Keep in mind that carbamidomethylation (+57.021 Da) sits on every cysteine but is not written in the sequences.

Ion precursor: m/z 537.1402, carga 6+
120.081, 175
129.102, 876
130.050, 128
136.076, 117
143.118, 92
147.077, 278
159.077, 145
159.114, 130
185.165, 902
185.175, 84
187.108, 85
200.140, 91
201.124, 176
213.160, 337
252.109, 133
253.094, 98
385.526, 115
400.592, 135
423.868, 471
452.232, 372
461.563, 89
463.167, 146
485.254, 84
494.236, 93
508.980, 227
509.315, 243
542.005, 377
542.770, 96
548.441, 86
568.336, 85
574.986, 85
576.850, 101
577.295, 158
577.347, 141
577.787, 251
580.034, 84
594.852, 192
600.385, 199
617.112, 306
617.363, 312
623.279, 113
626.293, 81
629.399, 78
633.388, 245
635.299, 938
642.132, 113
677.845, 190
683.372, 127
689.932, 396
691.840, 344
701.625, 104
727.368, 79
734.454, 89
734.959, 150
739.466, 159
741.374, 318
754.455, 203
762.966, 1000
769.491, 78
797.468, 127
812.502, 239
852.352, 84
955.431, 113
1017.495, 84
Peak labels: [(147.077, "y1"), (629.399, "y5"), (734.454, "y13^2"), (762.966, "y14^2"), (508.980, "y14^3"), (812.502, "y15^2"), (542.005, "y15^3"), (577.787, "b10^2"), (385.526, "b10^3"), (635.299, "b11^2"), (423.868, "b11^3"), (691.840, "b12^2"), (461.563, "b12^3"), (741.374, "b13^2"), (130.050, "y1-NH3"), (754.455, "y14-NH3^2"), (626.293, "b11-H2O^2"), (159.077, "a2"), (494.236, "internal QIHD"), (509.315, "y14^3 iso1"), (734.959, "y13^2 iso1")]
Rank 1: DAKMDKSQIHDIVLVGGSTRIPKVQKLLQ
Confidence: 90%
Lower-ranked matches: nothing close
Modifications: none
Intensity explained: 43%
Backbone bonds with an ion: 9 of 28
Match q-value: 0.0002
From protein: Heat shock 70 kDa protein cognate 4 (LOC113506423, A0A7E5WY23)
Residues: 325-353
Taxon: Trichoplusia ni
Observed mass: 3216.798 Da

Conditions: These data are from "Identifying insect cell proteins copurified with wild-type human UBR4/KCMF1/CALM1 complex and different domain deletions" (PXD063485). Source organism: Trichoplusia ni. The sample: strain: High Five cells; material: purified recombinant human UBR4/KCMF1/CALM1 complex with copurified insect proteins; extract: HisTrap affinity and size-exclusion purification. The sample was digested using Asp-N. Fragmentation was carried out by HCD, with Orbitrap Exploris 480 as the instrument.